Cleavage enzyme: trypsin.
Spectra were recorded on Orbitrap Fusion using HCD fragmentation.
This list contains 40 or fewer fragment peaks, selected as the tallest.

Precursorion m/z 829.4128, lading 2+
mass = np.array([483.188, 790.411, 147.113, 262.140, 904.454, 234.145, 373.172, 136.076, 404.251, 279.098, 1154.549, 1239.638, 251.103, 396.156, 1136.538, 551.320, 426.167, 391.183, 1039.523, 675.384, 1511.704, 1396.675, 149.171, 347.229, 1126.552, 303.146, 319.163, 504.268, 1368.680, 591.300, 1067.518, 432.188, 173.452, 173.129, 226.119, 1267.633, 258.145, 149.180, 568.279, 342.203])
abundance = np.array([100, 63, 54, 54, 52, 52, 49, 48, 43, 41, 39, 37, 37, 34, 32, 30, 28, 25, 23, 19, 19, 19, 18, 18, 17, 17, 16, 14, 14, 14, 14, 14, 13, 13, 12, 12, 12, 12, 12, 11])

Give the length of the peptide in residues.
Peptide length = 13 residues.

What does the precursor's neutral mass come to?
Applying (m/z − 1.00728) × 2 yields 1656.811 Da.

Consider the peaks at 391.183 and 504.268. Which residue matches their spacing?
Observed difference: 113.085. Matching residue: leucine or isoleucine (L/I). Residue mass: 113.084.

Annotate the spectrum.
147.113 (y1+ +K), 262.140 (y2+ +D), 391.183 (y3+ +E), 504.268 (y4+ +I), 591.300 (y5+ +S), 675.384 (b5+), 790.411 (b6+ +D), 904.454 (b7+ +N), 1067.518 (b8+ +Y), 1154.549 (b9+ +S), 1267.633 (b10+ +I), 1396.675 (b11+ +E), 1511.704 (b12+ +D), 373.172 (y3-H2O+), 303.146 (b2-NH3+), 432.188 (b3-NH3+), 1136.538 (b9-H2O+), 1039.523 (a8+), 1126.552 (a9+), 1239.638 (a10+), 1368.680 (a11+), 251.103 (internal-YS), 342.203 (internal-IID), 136.076 (imm. Y)

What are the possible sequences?
YREIIDNYSIEDK (confidence 0.90)

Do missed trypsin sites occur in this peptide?
1 (after R2).

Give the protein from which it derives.
3-dehydroquinate synthase (aroB, D5REB2), residues 418 to 430.

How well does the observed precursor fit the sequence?
Using the theoretical m/z of 829.4070, one obtains an error of +7.0 ppm.

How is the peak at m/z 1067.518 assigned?
That's b8+ at m/z 1067.518, in other words the first 8 residues (YREIIDNY), charge 1+.